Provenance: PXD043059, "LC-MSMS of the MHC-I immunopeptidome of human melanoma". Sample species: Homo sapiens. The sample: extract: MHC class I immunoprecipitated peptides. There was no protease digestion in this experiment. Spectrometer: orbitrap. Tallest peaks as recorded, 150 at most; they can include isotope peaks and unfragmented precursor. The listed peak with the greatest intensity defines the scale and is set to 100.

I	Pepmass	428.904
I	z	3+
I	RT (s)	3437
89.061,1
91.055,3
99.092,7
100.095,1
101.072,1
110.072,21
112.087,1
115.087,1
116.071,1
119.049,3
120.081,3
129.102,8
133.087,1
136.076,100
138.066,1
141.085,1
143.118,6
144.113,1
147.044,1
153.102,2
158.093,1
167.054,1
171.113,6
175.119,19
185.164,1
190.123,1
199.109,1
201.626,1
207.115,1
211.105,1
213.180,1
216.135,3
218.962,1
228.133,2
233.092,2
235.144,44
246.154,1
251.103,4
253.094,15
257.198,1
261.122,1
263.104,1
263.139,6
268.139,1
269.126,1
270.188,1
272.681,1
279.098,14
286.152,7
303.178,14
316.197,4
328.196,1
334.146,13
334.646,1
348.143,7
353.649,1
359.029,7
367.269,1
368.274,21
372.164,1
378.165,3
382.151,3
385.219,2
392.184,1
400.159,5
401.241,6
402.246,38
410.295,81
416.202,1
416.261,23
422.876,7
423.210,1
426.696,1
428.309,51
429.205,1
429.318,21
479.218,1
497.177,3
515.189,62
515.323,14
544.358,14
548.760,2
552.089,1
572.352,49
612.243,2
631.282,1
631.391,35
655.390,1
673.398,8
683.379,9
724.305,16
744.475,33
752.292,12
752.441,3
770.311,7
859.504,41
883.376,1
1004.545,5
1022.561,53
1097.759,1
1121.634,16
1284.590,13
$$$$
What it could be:
  YVYDLSKGLAR: 0.90
  YVYDLSKLGAR: 0.10
These differ by one swap of neighbours.
Modifications: none | Chemical formula: C59H93N15O17 | Explained intensity: 43% | Bonds covered: 9 of 10 | Source protein: Desumoylating isopeptidase 1 (DESI1, Q6ICB0) | Protein positions: 12-22 | Residues the ladder does not order: G8-L9
Fragment annotation, taking the likeliest candidate: 175.12 -> y1, 246.15 -> y2, 416.26 -> y4, 544.36 -> y5, 272.68 -> y5++, 631.39 -> y6, 316.20 -> y6++, 744.48 -> y7, 859.50 -> y8, 1022.56 -> y9, 1121.63 -> y10, 263.14 -> b2, 158.09 -> y1-NH3, 1004.55 -> y9-H2O, 235.14 -> a2, 143.12 -> internal-GL-CO, 171.11 -> internal-GL, 216.14 -> internal-SK, 251.10 -> internal-YD-CO, 279.10 -> internal-YD, 378.17 -> internal-VYD, 392.18 -> internal-YDL, 479.22 -> internal-YDLS, 112.09 -> imm(R-NH3), 136.08 -> imm(Y)